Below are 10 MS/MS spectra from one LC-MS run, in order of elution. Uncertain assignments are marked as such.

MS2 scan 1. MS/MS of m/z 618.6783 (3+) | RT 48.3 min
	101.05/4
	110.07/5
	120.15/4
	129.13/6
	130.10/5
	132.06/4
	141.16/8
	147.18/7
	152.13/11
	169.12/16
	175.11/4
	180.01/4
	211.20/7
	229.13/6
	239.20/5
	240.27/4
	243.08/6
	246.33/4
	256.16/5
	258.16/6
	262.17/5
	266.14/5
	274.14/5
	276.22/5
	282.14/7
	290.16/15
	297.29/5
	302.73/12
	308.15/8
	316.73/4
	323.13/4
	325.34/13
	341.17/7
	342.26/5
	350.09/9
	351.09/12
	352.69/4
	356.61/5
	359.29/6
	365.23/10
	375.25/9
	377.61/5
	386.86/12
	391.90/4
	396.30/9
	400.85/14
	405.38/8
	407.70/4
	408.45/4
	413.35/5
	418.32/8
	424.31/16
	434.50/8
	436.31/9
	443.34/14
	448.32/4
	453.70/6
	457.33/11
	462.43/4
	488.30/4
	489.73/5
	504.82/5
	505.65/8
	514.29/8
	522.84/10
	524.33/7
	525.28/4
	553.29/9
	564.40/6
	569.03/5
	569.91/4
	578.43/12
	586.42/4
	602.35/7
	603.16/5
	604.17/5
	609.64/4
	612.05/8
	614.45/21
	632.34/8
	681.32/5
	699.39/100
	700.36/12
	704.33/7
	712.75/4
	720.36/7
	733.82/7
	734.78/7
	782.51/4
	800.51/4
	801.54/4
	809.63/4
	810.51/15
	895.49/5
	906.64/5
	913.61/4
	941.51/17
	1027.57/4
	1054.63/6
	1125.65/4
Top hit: (ac)-HQKPVPALNQPGGIVEK - 85%
Calculated monoisotopic mass: 1853.0159 Da
Fragment ions: y1 +K 147.18, y2 +E 276.22, y3 +V 375.25, y4 +I 488.30, y6 +GG 602.35, y7 +P 699.39, y9 +NQ 941.51, y10 +L 1054.63, y11 +A 1125.65, b1 +(ac)-H 180.01, b2 +Q 308.15, b3 +K 436.31, b5 +PV 632.34, b6^2+ +P 365.23, b7 +A 800.51, b7^2+ 400.85, b8 +L 913.61, b8^2+ 457.33, b9 +N 1027.57, b9^2+ 514.29, b10^2+ +Q 578.43, y1-H2O 129.13, b2-H2O 290.16, b5-H2O 614.45, b8-H2O 895.49, a1 152.13, b3-H2O or b11^3+ 418.32, Imm-H 110.07, y7 13C 700.36

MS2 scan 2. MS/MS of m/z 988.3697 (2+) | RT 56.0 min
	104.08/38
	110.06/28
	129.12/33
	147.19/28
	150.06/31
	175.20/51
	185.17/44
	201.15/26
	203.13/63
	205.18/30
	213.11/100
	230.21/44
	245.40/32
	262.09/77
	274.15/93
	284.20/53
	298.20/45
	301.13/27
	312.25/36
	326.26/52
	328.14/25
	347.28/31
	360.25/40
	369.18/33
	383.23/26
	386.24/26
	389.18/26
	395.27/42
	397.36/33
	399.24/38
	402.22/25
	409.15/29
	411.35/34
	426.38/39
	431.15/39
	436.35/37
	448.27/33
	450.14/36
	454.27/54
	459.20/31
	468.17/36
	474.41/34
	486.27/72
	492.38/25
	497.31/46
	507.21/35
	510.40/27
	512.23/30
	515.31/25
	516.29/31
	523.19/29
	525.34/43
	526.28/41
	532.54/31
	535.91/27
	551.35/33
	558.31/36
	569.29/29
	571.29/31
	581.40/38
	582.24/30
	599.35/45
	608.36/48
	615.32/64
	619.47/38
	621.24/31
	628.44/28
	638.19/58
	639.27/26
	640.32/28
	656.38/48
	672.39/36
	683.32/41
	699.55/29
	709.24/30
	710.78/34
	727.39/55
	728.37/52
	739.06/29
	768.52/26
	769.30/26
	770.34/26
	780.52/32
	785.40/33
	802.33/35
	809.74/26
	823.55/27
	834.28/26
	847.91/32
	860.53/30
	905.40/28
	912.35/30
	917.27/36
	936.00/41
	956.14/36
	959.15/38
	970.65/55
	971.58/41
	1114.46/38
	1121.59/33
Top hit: SDAPDLGAAGGM(ox)GGMGGM(diox)GGMM - 55%; alternatively SDAPDLGAAGGM(ox)GGM(diox)GGMGGMM - 25%
Same sequence; the site is what is uncertain.
Fragment ions for the leading candidate: y1 +M 150.06, y4 +GGM 395.27, y5 +M(diox) 558.31, y6 +G 615.32, y7 +G 672.39, y9 +GM 860.53, y10 +G 917.27, b2 +SD 203.13, b3 +A 274.15, b5 +PD 486.27, b6 +L 599.35, b7 +G 656.38, b8 +A 727.39, b11 +AGG 912.35, b2-H2O 185.17, a2 175.20, a7 628.44, Imm-M 104.08

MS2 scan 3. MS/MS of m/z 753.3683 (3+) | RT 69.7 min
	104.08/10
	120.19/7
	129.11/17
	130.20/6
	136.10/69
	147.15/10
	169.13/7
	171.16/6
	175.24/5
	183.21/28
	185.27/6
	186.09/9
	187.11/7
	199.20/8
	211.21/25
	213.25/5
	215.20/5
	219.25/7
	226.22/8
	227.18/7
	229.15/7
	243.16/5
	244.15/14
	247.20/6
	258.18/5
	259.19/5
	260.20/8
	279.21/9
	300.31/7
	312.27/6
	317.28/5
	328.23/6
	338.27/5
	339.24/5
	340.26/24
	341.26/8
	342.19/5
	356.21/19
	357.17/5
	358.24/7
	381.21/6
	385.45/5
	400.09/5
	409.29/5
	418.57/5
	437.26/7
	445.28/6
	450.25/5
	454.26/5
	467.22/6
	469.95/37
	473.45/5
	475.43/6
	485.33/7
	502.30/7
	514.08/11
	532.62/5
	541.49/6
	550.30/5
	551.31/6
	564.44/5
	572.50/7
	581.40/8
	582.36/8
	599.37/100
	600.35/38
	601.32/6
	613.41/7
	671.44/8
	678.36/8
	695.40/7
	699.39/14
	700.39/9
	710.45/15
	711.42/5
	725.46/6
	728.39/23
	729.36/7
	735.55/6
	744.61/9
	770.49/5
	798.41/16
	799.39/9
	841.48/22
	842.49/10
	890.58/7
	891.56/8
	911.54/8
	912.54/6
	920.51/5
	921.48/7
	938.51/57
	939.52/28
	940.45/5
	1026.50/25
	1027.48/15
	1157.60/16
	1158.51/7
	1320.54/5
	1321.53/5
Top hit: GQYGH(cam)VVIDMYPLEPGSNPK - 65%
Fragment ions: y1 +K 147.15, y2 +P 244.15, y3 +N 358.24, y4 +S 445.28, y5 +G 502.30, y6 +P 599.37, y7 +E 728.39, y8 +L 841.48, y9 +P 938.51, y9^2+ 469.95, y10^2+ +Y 551.31, b2 +GQ 186.09, b6 699.39, b7 +V 798.41, b8 +I 911.54, b9 +D 1026.50, b9^2+ 514.08, b10 +M 1157.60, b11 +Y 1320.54, y1-H2O 129.11, y2-H2O 226.22, y3-H2O 340.26, y6-H2O 581.40, y7-H2O 710.45, y9-H2O 920.51, y9-NH3 921.48, b2-NH3 169.13, y6-NH3 or b5-H2O 582.36, Imm-M 104.08, Imm-Y 136.10, y7 13C 729.36, b7 13C 799.39, y8 13C 842.49, y9 13C 939.52, b9 13C 1027.48, b10 13C 1158.51, b11 13C 1321.53

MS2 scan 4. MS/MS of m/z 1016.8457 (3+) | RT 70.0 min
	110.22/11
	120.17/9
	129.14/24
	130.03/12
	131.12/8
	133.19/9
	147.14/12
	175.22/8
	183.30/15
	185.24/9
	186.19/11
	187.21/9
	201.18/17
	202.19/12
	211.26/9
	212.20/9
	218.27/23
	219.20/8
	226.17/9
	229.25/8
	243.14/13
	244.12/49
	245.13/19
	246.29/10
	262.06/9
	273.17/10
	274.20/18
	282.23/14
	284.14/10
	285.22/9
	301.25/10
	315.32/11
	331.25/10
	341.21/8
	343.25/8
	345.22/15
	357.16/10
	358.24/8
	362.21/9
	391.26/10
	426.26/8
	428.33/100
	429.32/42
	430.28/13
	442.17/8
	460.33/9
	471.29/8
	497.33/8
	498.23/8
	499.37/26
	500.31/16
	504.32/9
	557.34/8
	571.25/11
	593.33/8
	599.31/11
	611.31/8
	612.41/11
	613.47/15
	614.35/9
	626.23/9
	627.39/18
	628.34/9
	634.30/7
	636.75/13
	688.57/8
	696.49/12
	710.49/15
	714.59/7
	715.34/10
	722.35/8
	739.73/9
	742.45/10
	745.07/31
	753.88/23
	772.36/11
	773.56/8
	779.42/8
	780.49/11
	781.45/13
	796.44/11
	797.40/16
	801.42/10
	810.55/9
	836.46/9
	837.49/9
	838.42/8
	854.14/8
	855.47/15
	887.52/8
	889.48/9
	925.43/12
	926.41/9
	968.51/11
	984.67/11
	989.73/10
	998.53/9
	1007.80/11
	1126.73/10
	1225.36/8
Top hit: LC(cam)AEHNRPYMFSISTNGTLLDRPLNK selected as M+1 - 98%
Calculated monoisotopic mass: 3046.5117 Da
Fragment ions: y1 +K 147.14, y4 +PLN 471.29, y5 +R 627.39, y6 +D 742.45, y7 +L 855.47, y7^2+ 428.33, y8 +L 968.51, y10 +GT 1126.73, b2 +LC(cam) 274.20, b3 +A 345.22, b5 +EH 611.31, b9^2+ 571.25, b11^2+ +MF 710.49, b12^2+ +S 753.88, b13^2+ +I 810.55, b14^2+ +S 854.14, y1-H2O 129.14, y2-H2O 243.14, y2-NH3 244.12, y7-H2O 837.49, b12-H2O^2+ 745.07, Imm-H 110.22, Imm-F 120.17, y5 13C 628.34

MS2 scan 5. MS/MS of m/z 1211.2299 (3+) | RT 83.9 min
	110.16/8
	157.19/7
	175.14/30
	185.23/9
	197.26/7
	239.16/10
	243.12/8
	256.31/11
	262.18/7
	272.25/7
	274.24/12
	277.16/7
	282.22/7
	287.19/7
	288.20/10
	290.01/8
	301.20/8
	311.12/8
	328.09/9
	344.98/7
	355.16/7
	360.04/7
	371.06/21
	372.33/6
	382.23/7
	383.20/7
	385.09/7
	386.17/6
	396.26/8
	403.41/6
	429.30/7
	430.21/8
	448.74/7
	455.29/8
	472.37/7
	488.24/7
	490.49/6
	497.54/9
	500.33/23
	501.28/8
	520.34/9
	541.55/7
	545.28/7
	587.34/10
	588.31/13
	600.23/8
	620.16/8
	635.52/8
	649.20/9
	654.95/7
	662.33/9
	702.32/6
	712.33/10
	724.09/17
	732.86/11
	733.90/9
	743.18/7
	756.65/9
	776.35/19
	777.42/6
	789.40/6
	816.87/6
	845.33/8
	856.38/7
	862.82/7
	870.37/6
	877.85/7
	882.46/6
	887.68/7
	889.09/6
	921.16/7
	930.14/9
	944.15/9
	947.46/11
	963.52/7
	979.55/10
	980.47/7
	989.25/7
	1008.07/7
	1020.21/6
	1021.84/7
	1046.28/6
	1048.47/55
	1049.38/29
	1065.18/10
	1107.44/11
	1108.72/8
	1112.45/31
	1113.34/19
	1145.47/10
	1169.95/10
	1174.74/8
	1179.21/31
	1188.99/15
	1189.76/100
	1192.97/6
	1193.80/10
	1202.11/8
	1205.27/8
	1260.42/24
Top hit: VRDEFETFFHRPQTLALGVC(cam)N(deam)GC(cam)QM(ox)MSNLR selected as M+1 - 85%
Calculated monoisotopic mass: 3629.6636 Da
Fragment ions: y1 +R 175.14, y2 +L 288.20, y9 1112.45, y16^2+ 921.16, b2 +VR 256.31, b3 +D 371.06, b4 +E 500.33, b6 +FE 776.35, b11^2+ 732.86, b13^2+ +PQ 845.33, b21^2+ 1260.42, b26^3+ 1048.47, y1-H2O 157.19, b2-NH3 239.16, b20-H2O^2+ 1193.80, precursor-H2O^3+ 1205.27, Imm-H 110.16, b4 13C 501.28, b6 13C 777.42, y9 13C 1113.34

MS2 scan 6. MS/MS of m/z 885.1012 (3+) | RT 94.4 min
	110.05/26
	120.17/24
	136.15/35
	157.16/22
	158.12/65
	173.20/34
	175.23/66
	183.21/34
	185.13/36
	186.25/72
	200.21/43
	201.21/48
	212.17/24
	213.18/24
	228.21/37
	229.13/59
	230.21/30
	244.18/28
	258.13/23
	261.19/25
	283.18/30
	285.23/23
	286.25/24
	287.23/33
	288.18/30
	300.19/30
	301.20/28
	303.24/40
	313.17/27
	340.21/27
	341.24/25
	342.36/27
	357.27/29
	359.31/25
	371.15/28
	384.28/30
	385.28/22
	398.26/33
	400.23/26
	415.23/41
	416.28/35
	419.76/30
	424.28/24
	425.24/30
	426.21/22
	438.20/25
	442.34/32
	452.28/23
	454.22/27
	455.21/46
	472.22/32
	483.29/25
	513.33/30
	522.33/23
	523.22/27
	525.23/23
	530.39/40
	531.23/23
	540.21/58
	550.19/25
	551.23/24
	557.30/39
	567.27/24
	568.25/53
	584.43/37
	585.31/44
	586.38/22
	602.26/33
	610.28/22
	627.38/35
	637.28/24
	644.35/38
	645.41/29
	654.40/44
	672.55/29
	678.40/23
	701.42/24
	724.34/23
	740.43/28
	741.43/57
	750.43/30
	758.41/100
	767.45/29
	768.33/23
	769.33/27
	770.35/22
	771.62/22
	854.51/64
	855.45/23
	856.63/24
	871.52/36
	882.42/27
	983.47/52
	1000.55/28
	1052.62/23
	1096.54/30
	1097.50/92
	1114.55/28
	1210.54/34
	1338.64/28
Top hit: no peptide assigned

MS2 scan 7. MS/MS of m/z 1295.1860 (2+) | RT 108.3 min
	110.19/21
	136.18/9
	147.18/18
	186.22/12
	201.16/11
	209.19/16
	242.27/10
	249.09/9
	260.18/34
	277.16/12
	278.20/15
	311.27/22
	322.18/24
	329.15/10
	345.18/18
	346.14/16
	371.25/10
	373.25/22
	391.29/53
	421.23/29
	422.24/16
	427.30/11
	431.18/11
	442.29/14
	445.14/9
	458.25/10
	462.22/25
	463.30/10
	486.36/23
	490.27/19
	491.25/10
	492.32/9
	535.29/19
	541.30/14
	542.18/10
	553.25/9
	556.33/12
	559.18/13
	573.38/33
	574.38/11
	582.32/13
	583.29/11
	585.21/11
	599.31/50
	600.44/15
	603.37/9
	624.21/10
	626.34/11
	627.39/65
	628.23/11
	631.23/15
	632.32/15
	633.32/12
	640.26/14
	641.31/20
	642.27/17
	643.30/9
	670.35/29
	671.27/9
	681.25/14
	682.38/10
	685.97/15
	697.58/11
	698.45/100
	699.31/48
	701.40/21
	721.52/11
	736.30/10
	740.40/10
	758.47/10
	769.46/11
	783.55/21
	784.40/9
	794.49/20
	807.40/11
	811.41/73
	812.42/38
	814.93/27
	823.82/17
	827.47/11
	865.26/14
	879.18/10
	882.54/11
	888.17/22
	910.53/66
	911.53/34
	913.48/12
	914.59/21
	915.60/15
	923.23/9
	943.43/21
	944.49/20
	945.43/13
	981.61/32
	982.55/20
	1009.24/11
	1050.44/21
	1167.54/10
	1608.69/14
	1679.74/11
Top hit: LYNVHAIVAGEDFTDEIQSLLIK selected as M+1 - 99%
Calculated monoisotopic mass: 2587.3534 Da
Fragment ions: y1 +K 147.18, y2 +I 260.18, y4 +LL 486.36, y5 +S 573.38, y6 +Q 701.40, y8 +EI 943.43, b2 +LY 277.16, b3 +N 391.29, b4 +V 490.27, b5 +H 627.39, b6 +A 698.45, b7 +I 811.41, b8 +V 910.53, b9 +A 981.61, b11 +GE 1167.54, y2-H2O 242.27, y5-NH3 556.33, b6-NH3 681.25, b7-NH3 794.49, a2 249.09, a4 462.22, a5 599.31, a6 670.35, a7 783.55, a8 882.54, y3 or b3-H2O 373.25, Imm-H 110.19, Imm-Y 136.18, y5 13C 574.38, b5 13C 628.23, b6 13C 699.31, b7 13C 812.42, b8 13C 911.53, b9 13C 982.55

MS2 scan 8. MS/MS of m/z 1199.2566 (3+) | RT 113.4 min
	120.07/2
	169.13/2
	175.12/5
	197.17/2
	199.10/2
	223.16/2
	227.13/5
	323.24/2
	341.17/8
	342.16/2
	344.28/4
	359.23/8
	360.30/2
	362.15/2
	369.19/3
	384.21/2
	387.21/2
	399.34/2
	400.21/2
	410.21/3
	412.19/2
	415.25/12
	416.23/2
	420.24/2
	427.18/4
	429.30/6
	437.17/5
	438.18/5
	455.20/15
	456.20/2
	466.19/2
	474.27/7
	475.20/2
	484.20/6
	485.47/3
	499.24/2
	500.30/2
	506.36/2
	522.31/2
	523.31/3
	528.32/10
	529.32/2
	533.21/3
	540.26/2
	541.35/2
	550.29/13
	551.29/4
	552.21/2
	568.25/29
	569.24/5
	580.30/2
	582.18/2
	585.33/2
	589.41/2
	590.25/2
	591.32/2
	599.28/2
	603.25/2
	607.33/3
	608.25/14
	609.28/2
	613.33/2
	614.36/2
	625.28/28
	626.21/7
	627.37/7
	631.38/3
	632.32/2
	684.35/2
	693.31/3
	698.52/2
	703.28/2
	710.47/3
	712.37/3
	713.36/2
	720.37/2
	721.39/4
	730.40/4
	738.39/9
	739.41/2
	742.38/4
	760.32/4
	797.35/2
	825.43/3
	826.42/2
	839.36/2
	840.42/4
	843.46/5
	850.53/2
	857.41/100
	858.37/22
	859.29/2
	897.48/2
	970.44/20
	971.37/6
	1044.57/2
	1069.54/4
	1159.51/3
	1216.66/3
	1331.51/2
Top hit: (+26)-EANNLGIPVFAIVDTNSDPDGVDFVIPGNDDAIR - 90%
Calculated monoisotopic mass: 3594.7478 Da
Fragment ions: y1 +R 175.12, y3 +AI 359.23, y4 +D 474.27, y7 +GND 760.32, y8 +P 857.41, y8^2+ 429.30, y9 +I 970.44, y10 +V 1069.54, y11 +F 1216.66, b2 +(+26)-EA 227.13, b3 +N 341.17, b4 +N 455.20, b5 +L 568.25, b6 +G 625.28, b7 +I 738.39, y7-H2O 742.38, y8-H2O 839.36, y8-NH3 840.42, b4-H2O 437.17, b4-NH3 438.18, b5-H2O 550.29, b6-H2O 607.33, b6-NH3 608.25, b7-NH3 721.39, a2 199.10, a4 427.18, a5 540.26, y3 13C 360.30, y4 13C 475.20, b5 13C 569.24, b6-NH3 13C 609.28, b6 13C 626.21, b7 13C 739.41, y8 13C 858.37, y9 13C 971.37

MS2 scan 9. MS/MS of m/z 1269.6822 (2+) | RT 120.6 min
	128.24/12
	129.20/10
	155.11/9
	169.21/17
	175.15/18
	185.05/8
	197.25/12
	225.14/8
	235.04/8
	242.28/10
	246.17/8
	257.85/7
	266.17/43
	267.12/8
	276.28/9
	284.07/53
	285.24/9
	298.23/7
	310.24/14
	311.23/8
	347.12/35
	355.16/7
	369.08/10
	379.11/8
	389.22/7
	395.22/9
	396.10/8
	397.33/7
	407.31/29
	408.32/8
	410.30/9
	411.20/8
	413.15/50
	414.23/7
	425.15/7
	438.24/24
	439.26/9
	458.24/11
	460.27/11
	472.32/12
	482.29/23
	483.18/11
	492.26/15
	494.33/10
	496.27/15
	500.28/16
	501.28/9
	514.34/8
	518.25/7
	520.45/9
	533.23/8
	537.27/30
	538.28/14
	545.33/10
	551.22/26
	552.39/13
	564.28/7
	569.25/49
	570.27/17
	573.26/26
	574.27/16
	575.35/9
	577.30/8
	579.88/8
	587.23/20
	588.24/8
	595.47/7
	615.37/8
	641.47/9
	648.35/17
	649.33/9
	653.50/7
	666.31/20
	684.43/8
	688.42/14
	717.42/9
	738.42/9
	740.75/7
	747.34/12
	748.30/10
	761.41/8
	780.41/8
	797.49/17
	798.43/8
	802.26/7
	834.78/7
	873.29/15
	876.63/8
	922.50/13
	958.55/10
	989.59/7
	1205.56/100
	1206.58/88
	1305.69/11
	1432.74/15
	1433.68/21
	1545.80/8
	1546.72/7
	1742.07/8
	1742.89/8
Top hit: (ac)-LQESSPLPVLGAVPWSFDLIATR - 90%
Calculated monoisotopic mass: 2537.3530 Da
Fragment ions: y1 +R 175.15, y3 +AT 347.12, y4 +I 460.27, y5 +L 573.26, y6 +D 688.42, y8 +SF 922.50, y10 +PW 1205.56, y13 +GAV 1432.74, y14 +L 1545.80, y16 +PV 1742.07, b2 +(ac)-LQ 284.07, b3 +E 413.15, b4 +S 500.28, b5 +S 587.23, b7 +PL 797.49, b2-H2O 266.17, b3-H2O 395.22, b4-H2O 482.29, b5-H2O 569.25, b6-H2O 666.31, b7-NH3 780.41, a13 1305.69, b3 13C 414.23, b5 13C 588.24, b7 13C 798.43, y10 13C 1206.58, y14 13C 1546.72, y16 13C 1742.89

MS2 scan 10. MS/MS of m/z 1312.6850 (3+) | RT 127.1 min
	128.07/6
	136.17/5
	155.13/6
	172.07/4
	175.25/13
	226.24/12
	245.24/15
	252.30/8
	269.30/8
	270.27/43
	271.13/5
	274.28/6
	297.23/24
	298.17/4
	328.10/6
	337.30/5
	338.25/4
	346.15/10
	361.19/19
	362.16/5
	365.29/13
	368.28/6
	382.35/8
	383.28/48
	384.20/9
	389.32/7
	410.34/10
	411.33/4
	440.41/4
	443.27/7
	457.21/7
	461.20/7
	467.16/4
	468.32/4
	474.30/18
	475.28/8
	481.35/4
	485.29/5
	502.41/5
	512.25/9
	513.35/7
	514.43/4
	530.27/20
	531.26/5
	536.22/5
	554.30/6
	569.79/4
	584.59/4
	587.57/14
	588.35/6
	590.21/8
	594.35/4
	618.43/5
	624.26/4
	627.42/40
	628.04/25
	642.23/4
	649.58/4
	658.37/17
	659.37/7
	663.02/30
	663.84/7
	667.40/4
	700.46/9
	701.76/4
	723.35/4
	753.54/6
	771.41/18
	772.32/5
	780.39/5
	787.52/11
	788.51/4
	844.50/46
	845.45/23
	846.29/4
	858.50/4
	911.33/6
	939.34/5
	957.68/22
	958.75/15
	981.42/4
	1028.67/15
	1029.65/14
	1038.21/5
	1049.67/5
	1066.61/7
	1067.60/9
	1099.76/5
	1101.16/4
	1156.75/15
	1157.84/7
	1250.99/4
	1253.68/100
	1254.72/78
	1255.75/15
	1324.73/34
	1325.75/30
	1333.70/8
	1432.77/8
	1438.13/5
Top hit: (ac)-LNLFQLSAHPGIVQEGYDETDEIAPGAALGSLLLSVR - 90%
Calculated monoisotopic mass: 3935.0316 Da
Fragment ions: y1 +R 175.25, y2 +V 274.28, y3 +S 361.19, y4 +L 474.30, y5 +L 587.57, y6 +L 700.46, y7 +S 787.52, y8 +G 844.50, y9 +L 957.68, y10 +A 1028.67, y11 +A 1099.76, y12 +G 1156.75, y13 +P 1253.68, y13^2+ 627.42, y14 +A 1324.73, y14^2+ 663.02, b2 +(ac)-LN 270.27, b3 +L 383.28, b4 +F 530.27, b5 +Q 658.37, b6 +L 771.41, b7 +S 858.50, b9 +AH 1066.61, b12 +PGI 1333.70, b12^2+ 667.40, b13 +V 1432.77, b3-H2O 365.29, b4-H2O 512.25, a1 128.07, Imm-Y 136.17, y3 13C 362.16, b3 13C 384.20, y4 13C 475.28, b4 13C 531.26, b5 13C 659.37, b6 13C 772.32, y7 13C 788.51, y9 13C 958.75, y12 13C 1157.84, y13 13C 1254.72, y14 13C 1325.75

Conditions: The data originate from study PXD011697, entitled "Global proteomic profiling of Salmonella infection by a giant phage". The sample analysed here came from Salmonella phage SPN3US. Sample details: material: cells; medium: M9CA medium with glucose. Proteins were digested with trypsin. Data were collected on Orbitrap Fusion Lumos. Fragment masses are of low resolution, good to about 0.5 m/z.